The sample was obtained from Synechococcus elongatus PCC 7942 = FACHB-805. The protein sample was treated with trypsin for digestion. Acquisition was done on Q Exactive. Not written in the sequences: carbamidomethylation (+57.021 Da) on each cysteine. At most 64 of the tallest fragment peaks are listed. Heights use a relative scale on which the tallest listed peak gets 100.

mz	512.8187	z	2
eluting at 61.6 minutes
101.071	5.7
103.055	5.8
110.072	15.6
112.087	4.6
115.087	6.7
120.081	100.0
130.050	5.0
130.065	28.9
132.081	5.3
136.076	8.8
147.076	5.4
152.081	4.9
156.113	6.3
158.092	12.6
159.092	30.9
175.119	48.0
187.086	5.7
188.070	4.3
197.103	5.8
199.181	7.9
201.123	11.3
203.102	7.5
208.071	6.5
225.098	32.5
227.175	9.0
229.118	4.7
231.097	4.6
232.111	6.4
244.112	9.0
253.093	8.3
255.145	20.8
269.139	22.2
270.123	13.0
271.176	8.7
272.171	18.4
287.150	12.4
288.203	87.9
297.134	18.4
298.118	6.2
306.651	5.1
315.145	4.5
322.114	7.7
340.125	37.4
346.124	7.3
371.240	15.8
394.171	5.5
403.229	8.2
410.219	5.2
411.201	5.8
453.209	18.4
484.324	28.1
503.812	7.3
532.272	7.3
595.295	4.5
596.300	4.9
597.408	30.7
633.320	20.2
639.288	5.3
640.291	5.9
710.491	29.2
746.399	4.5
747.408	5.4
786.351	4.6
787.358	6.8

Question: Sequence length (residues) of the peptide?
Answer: The peptide has 8 residues.

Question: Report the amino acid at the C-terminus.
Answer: Arginine, i.e. R.

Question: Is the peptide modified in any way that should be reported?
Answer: None to report.

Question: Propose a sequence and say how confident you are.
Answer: QWLLIVPR
Chance of being right: 99%

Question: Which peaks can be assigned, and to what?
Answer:
101.071	a1
112.087	R-17 immonium
158.092	y1-17
159.092	W immonium
175.119	y1
255.145	y2-17
272.171	y2
287.150	a2
297.134	b2-18
298.118	b2-17
315.145	b2
371.240	y3
410.219	b3-18
411.201	b3-17
484.324	y4
503.812	p-18(2+)
597.408	y5
710.491	y6
Probable co-eluting peptide: SHDLWFLTEDIR, 3+, precursor 511.26. Ions: b2 225.098, y2 288.203, b3 340.125, y3 403.229, b4 453.209, y4 532.272, y5 633.320, b5 639.288, y6 746.399, b6 786.351